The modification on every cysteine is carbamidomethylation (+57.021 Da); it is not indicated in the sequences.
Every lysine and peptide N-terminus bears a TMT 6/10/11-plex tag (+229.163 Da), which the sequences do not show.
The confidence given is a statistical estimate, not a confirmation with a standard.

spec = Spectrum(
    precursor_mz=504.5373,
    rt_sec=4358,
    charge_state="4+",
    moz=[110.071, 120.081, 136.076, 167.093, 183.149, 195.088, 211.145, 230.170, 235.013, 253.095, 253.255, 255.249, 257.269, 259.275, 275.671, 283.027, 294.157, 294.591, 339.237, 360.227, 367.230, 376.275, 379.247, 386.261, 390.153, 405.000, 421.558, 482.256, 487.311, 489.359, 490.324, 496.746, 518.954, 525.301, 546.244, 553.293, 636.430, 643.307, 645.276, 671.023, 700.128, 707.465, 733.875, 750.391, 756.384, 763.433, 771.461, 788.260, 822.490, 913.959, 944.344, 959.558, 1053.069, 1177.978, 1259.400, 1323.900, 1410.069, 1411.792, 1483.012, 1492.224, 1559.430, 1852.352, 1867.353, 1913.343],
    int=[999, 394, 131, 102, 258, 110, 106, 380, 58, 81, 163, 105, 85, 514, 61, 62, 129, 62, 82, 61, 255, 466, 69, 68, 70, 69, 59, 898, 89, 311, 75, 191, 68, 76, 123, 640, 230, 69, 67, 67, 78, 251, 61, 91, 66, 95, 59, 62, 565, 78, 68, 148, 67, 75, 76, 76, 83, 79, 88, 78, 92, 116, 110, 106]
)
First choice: HDAPIVGHHDAFLK
P(correct): 99%
Molecular formula: C87[13C]8H145N23[15N]2O23 | Calculated monoisotopic mass: 2014.1154 Da | Matched intensity: 63% | Bonds covered: 10 of 13 | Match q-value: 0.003 | Measured neutral mass: 2014.120 Da | Order taken from the database: P4-I5, V6-H8
Peak annotations: 110.071: imm(H); 120.081: imm(F); 167.093: internal-GH-CO; 183.149: internal-PI-CO; 195.088: internal-GH; 211.145: internal-PI; 230.170: cleaved tag; 253.095: internal-HD; 294.157: internal-VGH; 339.237: a1; 367.230: b1; 376.275: y1; 390.153: internal-HHD; 482.256: b2; 489.359: y2; 525.301: a3; 553.293: b3; 636.430: y3; 707.465: y4; 763.433: b5; 822.490: y5; 959.558: y6

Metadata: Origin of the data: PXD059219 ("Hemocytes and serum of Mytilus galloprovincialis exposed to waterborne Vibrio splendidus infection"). Organism(s): Mytilus galloprovincialis. Enzymatic digestion was performed using trypsin. Data were collected on LTQ Orbitrap Elite.